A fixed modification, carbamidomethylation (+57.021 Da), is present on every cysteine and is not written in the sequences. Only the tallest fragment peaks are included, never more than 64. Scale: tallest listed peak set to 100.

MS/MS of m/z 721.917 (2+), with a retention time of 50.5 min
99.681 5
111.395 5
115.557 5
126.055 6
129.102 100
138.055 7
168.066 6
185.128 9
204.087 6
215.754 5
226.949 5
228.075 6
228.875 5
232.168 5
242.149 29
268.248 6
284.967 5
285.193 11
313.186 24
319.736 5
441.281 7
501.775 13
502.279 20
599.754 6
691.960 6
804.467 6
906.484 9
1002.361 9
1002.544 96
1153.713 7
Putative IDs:
1. LAGAKPPPTHAINR (prob. 0.90)
Chemical formula: C64H107N21O17 | Calculated mass: 1441.8154 Da | Matched intensity: 44% | Backbone bonds with an ion: 4 of 13 | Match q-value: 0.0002 | Observed mass: 1441.819 Da | Order taken from the database: L1-A2, P6-R14
Fragment ions:
99.681 5 n/a
111.395 5 n/a
115.557 5 n/a
126.055 6 n/a
129.102 100 n/a
138.055 7 n/a
168.066 6 n/a
185.128 9 b2
204.087 6 n/a
215.754 5 n/a
226.949 5 n/a
228.075 6 n/a
228.875 5 n/a
232.168 5 n/a
242.149 29 b3
268.248 6 n/a
284.967 5 n/a
285.193 11 a4
313.186 24 b4
319.736 5 n/a
441.281 7 b5
501.775 13 y9(2+)
502.279 20 n/a
599.754 6 n/a
691.960 6 n/a
804.467 6 n/a
906.484 9 n/a
1002.361 9 n/a
1002.544 96 y9
1153.713 7 n/a

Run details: The biological material was derived from Trichoplax sp. H2. Sample conditions: material: whole animals. For digestion, trypsin was used. Setup: Q Exactive, HCD.